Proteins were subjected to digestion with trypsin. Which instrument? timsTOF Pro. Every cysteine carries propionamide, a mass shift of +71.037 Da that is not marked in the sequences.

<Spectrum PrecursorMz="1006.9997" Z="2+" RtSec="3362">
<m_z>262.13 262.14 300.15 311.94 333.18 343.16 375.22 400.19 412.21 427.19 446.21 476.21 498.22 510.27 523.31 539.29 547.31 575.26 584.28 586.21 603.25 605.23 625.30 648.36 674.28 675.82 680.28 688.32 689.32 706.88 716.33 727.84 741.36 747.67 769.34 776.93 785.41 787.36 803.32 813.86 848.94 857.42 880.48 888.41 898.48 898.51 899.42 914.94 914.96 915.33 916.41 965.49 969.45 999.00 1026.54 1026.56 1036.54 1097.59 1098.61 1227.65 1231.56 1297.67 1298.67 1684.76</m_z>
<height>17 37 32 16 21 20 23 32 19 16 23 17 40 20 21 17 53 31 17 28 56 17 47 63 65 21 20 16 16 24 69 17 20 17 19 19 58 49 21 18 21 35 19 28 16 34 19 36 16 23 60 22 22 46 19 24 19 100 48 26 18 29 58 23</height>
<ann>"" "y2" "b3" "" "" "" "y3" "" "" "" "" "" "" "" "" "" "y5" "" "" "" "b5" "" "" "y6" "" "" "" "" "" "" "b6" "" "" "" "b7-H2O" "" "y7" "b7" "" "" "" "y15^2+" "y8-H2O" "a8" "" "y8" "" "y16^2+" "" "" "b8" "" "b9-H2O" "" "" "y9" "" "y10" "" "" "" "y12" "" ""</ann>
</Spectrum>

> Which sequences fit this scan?
1. ALDCELAEAQLHTTAIDK	near certain, 99%

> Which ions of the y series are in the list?
y2, y3, y5, y6, y7, y8, y9, y10, y12, y15 and y16.